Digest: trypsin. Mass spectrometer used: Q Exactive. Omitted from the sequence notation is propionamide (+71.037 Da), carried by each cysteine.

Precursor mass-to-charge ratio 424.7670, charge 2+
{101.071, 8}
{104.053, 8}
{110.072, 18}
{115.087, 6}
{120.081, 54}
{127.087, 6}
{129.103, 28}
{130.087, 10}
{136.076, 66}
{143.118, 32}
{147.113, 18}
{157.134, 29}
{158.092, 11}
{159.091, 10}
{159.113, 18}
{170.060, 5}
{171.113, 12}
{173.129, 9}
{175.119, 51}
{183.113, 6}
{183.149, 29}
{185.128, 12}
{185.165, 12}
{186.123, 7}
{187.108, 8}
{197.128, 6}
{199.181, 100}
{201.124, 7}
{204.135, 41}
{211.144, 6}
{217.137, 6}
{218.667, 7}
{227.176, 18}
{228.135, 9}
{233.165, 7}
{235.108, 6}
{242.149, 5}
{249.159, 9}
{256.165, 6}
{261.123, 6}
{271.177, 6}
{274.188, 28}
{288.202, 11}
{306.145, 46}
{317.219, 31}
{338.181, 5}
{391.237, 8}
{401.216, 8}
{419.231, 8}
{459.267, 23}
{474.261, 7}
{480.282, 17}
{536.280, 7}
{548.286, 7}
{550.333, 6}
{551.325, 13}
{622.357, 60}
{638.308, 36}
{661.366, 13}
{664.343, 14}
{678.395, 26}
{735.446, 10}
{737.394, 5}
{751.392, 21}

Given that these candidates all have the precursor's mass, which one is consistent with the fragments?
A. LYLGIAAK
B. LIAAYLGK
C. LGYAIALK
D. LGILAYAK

The answer is B. Matched b and y ions per candidate: 2 for A, 8 for B, 3 for C and 3 for D.

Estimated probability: 0.99
Ions assigned: [(147.113, "y1"), (204.135, "y2"), (317.219, "y3"), (480.282, "y4"), (551.325, "y5"), (622.357, "y6"), (735.446, "y7"), (227.176, "b2"), (129.103, "y1-H2O"), (130.087, "y1-NH3"), (186.123, "y2-H2O"), (187.108, "y2-NH3"), (199.181, "a2"), (256.165, "internal IAA"), (306.145, "internal AAY"), (419.231, "internal IAAY"), (136.076, "immonium Y")]